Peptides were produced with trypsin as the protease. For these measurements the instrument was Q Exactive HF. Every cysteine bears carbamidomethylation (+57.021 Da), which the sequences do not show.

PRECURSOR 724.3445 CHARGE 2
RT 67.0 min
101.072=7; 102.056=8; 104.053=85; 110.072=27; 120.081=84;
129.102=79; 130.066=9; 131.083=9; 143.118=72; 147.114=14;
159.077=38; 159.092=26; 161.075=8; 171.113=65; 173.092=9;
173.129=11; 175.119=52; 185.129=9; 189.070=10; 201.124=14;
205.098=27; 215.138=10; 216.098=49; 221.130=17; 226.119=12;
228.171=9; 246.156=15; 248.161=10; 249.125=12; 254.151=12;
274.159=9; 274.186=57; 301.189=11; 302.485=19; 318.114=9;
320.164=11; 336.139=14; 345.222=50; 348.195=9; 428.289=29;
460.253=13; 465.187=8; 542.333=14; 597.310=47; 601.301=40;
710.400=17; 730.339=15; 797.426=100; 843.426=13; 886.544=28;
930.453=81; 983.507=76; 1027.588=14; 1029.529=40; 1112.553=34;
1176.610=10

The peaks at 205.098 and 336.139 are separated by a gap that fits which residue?
It works out to 131.041, which fits methionine (M) (residue mass 131.040).

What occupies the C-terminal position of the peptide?
R, arginine.

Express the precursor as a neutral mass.
Computed: 1446.674 Da. Method: (m/z − 1.00728) × 2.

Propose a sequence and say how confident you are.
FGMEWSLHDVAR
Chance of being right: 0.99

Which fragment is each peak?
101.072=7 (?); 102.056=8 (immonium E); 104.053=85 (immonium M); 110.072=27 (immonium H); 120.081=84 (immonium F);
129.102=79 (?); 130.066=9 (?); 131.083=9 (?); 143.118=72 (?); 147.114=14 (?);
159.077=38 (?); 159.092=26 (immonium W); 161.075=8 (internal GM-28); 171.113=65 (?); 173.092=9 (?);
173.129=11 (internal SL-28); 175.119=52 (y1); 185.129=9 (?); 189.070=10 (internal GM); 201.124=14 (internal SL);
205.098=27 (b2); 215.138=10 (?); 216.098=49 (?); 221.130=17 (?); 226.119=12 (?);
228.171=9 (?); 246.156=15 (y2); 248.161=10 (?); 249.125=12 (?); 254.151=12 (?);
274.159=9 (?); 274.186=57 (?); 301.189=11 (?); 302.485=19 (?); 318.114=9 (internal GME);
320.164=11 (?); 336.139=14 (b3); 345.222=50 (y3); 348.195=9 (?); 428.289=29 (?);
460.253=13 (y4); 465.187=8 (b4); 542.333=14 (?); 597.310=47 (y5); 601.301=40 (?);
710.400=17 (y6); 730.339=15 (?); 797.426=100 (y7); 843.426=13 (?); 886.544=28 (?);
930.453=81 (?); 983.507=76 (y8); 1027.588=14 (?); 1029.529=40 (?); 1112.553=34 (y9);
1176.610=10 (?)
Another precursor seems to contribute: VATFVSIEPDDVR (2+, m/z 724.38): 171.113 (b2), 274.186 (y2), 730.339 (y6), 843.426 (y7), 930.453 (y8), 1029.529 (y9)